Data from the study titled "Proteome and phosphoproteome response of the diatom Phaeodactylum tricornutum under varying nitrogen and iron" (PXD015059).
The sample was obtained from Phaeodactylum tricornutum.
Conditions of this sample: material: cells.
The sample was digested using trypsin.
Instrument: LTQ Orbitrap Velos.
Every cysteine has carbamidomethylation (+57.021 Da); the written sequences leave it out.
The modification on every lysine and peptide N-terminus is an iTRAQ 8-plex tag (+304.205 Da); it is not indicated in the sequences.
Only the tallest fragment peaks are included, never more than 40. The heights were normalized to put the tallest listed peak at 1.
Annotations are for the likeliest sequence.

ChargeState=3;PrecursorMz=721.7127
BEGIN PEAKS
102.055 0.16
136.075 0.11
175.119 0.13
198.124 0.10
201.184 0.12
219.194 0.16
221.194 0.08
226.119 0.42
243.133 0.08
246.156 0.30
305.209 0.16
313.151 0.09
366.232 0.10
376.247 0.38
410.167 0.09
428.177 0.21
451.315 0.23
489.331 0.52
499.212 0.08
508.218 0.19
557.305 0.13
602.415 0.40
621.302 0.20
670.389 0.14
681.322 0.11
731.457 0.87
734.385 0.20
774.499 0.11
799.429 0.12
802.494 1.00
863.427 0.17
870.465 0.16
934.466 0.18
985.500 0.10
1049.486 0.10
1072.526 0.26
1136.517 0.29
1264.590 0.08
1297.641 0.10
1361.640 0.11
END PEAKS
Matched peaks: 102.055: imm. E | 175.119: y1 | 198.124: internal PQ-CO | 226.119: internal PQ | 243.133: internal LE | 246.156: y2 | 313.151: internal PQS | 376.247: b1 | 428.177: internal PQSD | 489.331: b2 | 499.212: internal PQSDA | 508.218: y4 | 557.305: y5-CH4SO | 602.415: b3 | 621.302: y5 | 670.389: y6-CH4SO | 681.322: y12²⁺ | 731.457: b4 | 734.385: y6 | 774.499: a5 | 799.429: y7-CH4SO | 802.494: b5 | 863.427: y7 | 870.465: y8-CH4SO | 934.466: y8 | 1049.486: y9 | 1072.526: y10-CH4SO | 1136.517: y10 | 1264.590: y11 | 1297.641: y12-CH4SO | 1361.640: y12
Match: ALLEAPQSDAQ[Deamidated]LIM[Oxidation]DAR
Assignment confidence: confident, 99%
Not ruled out: none
Intensity explained: 87%
Bond coverage: 15 of 16
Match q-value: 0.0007
Protein: Protein transport protein SEC23 (Sec23, B7FP49)
Taxon: Phaeodactylum tricornutum
Order taken from the database: M14-D15